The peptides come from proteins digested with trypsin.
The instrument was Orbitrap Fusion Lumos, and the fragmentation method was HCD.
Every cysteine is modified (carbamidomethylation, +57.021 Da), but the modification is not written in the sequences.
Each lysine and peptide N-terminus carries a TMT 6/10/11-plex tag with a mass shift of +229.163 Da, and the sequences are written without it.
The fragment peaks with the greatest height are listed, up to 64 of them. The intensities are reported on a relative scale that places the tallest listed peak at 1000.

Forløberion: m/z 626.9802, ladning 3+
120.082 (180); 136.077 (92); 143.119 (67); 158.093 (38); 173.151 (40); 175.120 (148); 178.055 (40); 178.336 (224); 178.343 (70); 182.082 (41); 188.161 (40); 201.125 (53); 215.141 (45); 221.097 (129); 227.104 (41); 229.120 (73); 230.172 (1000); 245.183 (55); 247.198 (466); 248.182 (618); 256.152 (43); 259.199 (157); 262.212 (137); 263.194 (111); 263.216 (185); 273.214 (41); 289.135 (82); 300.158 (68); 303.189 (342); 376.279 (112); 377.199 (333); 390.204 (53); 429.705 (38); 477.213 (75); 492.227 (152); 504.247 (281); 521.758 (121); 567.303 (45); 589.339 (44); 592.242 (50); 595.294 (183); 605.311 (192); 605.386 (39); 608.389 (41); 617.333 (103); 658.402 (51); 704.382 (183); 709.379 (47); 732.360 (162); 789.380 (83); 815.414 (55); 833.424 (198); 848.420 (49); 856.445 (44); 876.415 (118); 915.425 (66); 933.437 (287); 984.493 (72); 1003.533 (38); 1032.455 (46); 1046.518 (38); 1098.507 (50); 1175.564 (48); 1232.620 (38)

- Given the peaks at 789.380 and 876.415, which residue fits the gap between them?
  The gap is 87.035, which matches serine (S), residue mass 87.032.

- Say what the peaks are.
  175.12 is y_1, 377.20 is y_3, 492.23 is y_4, 605.31 is y_5, 704.38 is y_6, 833.42 is y_7, 1003.53 is y_9, 390.20 is b_1, 504.25 is b_2, 617.33 is b_3, 732.36 is b_4, 789.38 is b_5, 876.42 is b_6, 933.44 is b_7, 1046.52 is b_8, 1175.56 is b_9, 158.09 is y_1-NH3, 289.14 is y_2-NH3, 815.41 is y_7-H2O, 915.43 is b_7-H2O, 589.34 is a_3, 848.42 is a_6, 300.16 is internal GLE, 230.17 is cleaved tag

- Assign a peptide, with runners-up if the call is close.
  {"CNLDGSGLEVIDAMR": "99%"}

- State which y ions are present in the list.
  y1, y3, y4, y5, y6, y7 and y9.